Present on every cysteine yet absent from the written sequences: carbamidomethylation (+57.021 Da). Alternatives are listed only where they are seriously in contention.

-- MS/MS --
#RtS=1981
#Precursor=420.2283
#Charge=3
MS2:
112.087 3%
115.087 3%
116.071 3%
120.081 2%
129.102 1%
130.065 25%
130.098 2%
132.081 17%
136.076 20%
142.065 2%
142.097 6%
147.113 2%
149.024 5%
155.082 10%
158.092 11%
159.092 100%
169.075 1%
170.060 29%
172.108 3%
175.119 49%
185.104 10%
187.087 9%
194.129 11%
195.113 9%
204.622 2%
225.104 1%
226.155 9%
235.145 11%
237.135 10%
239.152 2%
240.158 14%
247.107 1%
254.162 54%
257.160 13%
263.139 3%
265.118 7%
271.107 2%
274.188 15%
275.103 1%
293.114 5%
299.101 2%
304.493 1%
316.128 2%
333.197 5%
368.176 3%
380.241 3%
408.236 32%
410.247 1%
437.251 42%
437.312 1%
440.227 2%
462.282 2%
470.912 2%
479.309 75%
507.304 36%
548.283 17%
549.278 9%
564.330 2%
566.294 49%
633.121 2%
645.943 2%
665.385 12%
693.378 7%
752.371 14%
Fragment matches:
159.092 → imm W
479.309 → a5
254.162 → b2
566.294 → y4
175.119 → y1
437.251 → y3
507.304 → b5
408.236 → b4
136.076 → imm Y
548.283 → y4-18
274.188 → y2
752.371 → y5
257.160 → y2-17
665.385 → a6
235.145 → int(YV-28)
158.092 → y1-17
237.135 → b2-17
155.082 → int(PG)
693.378 → b6
265.118 → int(EY-28)
293.114 → int(EY)
380.241 → a4
112.087 → imm R-17
368.176 → y5-17^2+
263.139 → int(YV)
204.622 → b4^2+
316.128 → int(WE)
440.227 → int(PGVW)
275.103 → int(EY-18)
Putative IDs:
1. PRPGVWEYVR | near certain, 99%
Modifications: none
Molecular formula: C59H87N17O14
Theoretical neutral mass: 1257.6618 Da
Precursor mass error: +1.0 ppm
Observed mass: 1257.663 Da
Order taken from the database: P1-R2, P3-G4

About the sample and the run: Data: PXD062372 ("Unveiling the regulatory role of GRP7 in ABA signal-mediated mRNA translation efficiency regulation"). Organism(s): Arabidopsis thaliana. Sample conditions: material: seedlings, 3 days old; strain: Col-0; genotype: wild type (no FLAG tag); extract: anti-FLAG immunoprecipitate; method: in-gel digest, nanoLC-MS/MS Q Exactive. The proteins underwent trypsin digestion. Fragmentation was done with HCD.